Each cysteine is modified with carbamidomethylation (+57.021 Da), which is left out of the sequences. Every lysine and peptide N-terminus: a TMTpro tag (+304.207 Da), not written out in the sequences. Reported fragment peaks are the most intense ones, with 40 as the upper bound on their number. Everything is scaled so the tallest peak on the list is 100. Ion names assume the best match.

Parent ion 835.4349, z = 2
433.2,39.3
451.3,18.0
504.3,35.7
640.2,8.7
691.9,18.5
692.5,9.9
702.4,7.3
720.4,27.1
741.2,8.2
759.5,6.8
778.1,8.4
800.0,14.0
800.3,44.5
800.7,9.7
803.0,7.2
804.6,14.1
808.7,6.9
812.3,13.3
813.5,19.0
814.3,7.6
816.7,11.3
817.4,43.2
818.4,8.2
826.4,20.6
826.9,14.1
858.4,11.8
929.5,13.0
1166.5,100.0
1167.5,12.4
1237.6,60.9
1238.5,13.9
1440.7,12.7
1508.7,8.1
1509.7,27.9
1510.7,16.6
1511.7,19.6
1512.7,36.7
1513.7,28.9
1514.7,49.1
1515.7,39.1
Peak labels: {"b1": 433.2, "b2": 504.3, "y5": 640.2, "b4": 702.4, "y6": 741.2, "b5": 759.5, "y7": 812.3, "precursor-H2O++": 826.4, "b6": 858.4, "b7": 929.5, "y11": 1166.5, "y11 M+1": 1167.5, "y12": 1237.6, "y12 M+1": 1238.5}
Call: QAPTGVATGTCFR
Estimated probability: 0.99
PTMs: only the fixed ones | Molecular formula: C65[13C]7H117N19[15N]2O22S | Calculated monoisotopic mass: 1668.8578 Da | Precursor error: -1.5 ppm | Bonds covered: 7 of 12 | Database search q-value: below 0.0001 | Observed mass: 1668.855 Da | Order not fixed by the main ion series: P3-T4, G9-R13

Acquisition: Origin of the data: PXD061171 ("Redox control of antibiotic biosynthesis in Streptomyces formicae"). The material is from Streptomyces formicae. The study examines how the formicamycin biosynthetic gene cluster in Streptomyces formicae is regulated by its pathway-specific regulators, including the redox-sensitive MarR-family repressor ForJ. Whole-cell proteomics compared wild type with a forJ deletion mutant grown on solid medium, using TMT16plex multiplexing with high-pH reversed-phase fractionation. Recorded for this sample: material: whole-cell biomass; medium: SFM agar; time: 5 days growth. Cleaved with trypsin. The peptide ions were fragmented by CID; the mass spectrometer was Orbitrap Eclipse. Fragment tolerance: 0.5 m/z.